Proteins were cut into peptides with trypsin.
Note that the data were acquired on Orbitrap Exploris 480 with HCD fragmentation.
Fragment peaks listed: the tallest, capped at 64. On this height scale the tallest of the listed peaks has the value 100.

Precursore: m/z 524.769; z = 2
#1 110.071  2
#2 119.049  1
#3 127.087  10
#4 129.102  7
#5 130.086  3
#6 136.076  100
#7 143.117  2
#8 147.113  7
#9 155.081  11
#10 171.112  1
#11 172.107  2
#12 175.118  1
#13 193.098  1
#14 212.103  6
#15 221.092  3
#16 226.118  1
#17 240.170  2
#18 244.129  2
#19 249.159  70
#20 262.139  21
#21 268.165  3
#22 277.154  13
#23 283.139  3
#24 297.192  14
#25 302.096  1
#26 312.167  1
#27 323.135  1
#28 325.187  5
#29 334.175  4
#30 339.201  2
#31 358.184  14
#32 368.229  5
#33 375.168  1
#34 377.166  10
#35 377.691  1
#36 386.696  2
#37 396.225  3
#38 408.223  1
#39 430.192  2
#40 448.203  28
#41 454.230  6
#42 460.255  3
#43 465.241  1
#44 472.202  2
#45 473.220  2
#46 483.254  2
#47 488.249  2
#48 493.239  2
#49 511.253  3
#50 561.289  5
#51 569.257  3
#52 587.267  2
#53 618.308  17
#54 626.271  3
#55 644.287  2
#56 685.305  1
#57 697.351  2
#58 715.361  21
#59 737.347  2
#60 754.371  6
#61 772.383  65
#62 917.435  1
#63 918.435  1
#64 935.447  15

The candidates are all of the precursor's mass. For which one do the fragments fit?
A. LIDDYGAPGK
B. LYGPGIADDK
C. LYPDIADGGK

Best fit: B

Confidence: 99%
Fragment ions:
- GP-CO internal, 127.087
- y1-H2O, 129.102
- y1-NH3, 130.086
- imm(Y), 136.076
- GI-CO internal, 143.117
- y1, 147.113
- GP internal, 155.081
- GI internal, 171.112
- YG-CO internal, 193.098
- GPG internal, 212.103
- YG internal, 221.092
- y2-H2O, 244.129
- a2, 249.159
- y2, 262.139
- PGI internal, 268.165
- b2, 277.154
- ADD internal, 302.096
- GPGI internal, 325.187
- b3, 334.175
- PGIA internal, 339.201
- y7++, 358.184
- YGPG internal, 375.168
- y3, 377.166
- y8-H2O++, 377.691
- y8++, 386.696
- y4-H2O, 430.192
- y4, 448.203
- PGIAD internal, 454.230
- a5, 460.255
- b5, 488.249
- y5, 561.289
- PGIADD internal, 569.257
- y6, 618.308
- y7-H2O, 697.351
- y7, 715.361
- y8-H2O, 754.371
- y8, 772.383
- y9-H2O, 917.435
- y9-H2O isotope, 918.435
- y9, 935.447